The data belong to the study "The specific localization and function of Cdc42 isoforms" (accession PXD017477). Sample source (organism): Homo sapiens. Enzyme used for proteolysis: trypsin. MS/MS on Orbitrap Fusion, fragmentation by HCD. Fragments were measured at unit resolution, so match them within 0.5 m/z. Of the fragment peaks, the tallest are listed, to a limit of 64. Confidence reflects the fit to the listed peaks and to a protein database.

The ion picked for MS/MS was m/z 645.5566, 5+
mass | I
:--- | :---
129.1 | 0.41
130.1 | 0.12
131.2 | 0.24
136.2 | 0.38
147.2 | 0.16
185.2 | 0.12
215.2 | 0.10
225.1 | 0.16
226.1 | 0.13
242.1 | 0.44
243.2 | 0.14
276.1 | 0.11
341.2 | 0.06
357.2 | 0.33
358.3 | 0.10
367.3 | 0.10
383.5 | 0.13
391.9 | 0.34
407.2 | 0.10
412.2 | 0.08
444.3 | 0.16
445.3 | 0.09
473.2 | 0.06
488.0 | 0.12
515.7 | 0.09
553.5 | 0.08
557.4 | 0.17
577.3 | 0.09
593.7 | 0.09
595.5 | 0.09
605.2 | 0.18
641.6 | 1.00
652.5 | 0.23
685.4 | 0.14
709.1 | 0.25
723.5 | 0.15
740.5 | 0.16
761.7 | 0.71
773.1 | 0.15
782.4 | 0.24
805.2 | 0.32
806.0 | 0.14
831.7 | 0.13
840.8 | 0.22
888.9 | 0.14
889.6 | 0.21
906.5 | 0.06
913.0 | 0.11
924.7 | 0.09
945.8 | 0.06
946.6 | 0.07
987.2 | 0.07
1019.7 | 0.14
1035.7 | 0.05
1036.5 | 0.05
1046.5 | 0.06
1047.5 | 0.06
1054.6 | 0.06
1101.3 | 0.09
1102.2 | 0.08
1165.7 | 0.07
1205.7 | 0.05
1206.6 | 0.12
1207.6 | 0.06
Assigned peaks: y1 147.2, y3 357.2, y4 444.3, y5 557.4, y6 685.4, y7 782.4, y7++ 391.9, y13++ 761.7, y14++ 805.2, y15++ 840.8, y16++ 888.9, y17++ 924.7, y25+++ 945.8, b2 242.1, b5 577.3, b13++ 773.1, y1-H2O 129.1, y15-H2O++ 831.7, b2-NH3 225.1, precursor-H2O^5 641.6, Imm-Y 136.2, y3 isotope 358.3
ID: IQFTSLYHKEEAPASPLRPLYPQISPLK
How sure: very strong
Close rivals: nothing close
Mods: none
Chemical formula: C151H235N37O41
Mass error: +0.8 ppm
Matched intensity: 57%
Backbone bonds with an ion: 14 of 27
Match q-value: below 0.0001
From protein: Forkhead box protein K1 (FOXK1, P85037)
Protein positions: 199-226
Taxon: Homo sapiens
Observed mass: 3222.747 Da